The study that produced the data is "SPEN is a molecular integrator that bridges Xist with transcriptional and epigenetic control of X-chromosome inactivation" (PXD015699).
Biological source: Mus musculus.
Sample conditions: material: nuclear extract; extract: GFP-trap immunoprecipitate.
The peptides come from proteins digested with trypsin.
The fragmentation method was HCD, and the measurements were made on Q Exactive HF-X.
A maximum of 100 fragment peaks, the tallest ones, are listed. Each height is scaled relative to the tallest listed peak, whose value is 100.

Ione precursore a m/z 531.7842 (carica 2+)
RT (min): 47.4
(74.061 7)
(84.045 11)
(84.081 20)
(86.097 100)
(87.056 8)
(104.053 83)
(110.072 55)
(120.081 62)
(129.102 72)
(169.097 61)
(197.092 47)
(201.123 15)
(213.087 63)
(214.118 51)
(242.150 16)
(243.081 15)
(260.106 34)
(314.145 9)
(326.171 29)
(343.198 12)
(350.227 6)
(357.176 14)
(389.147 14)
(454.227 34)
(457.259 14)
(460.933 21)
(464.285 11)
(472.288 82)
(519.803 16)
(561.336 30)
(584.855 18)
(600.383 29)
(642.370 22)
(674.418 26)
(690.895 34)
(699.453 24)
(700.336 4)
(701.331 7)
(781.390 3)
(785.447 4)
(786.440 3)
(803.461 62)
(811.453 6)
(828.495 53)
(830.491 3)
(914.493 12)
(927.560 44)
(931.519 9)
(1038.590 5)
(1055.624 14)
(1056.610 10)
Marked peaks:
561.336	y5
674.418	y6 +I
803.461	y7 +E
931.519	y8 +Q
260.106	b2 +MQ
389.147	b3 +E
785.447	y7-H2O
786.440	y7-NH3
914.493	y8-NH3
457.259	y8-H2O²⁺
243.081	b2-NH3
84.045	imm E-H2O
86.097	imm L/I
104.053	imm M
Sequence: MQEISSLVR
Match probability: 0.99
Modified residues: none
Molecular formula: C44H79N13O15S
Calculated monoisotopic mass: 1061.5539 Da
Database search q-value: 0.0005
From protein: Serine-protein kinase ATM (Atm, Q62388)
Position in protein: 94-102
Measured neutral mass: 1061.554 Da
Apparently also in the isolation window: VNPDLQVEVKPSIR (3+, m/z 531.97): b2 214.118, y4 472.288, y5 600.383, y6 699.453, y7 828.495, y8 927.560, y9 1055.624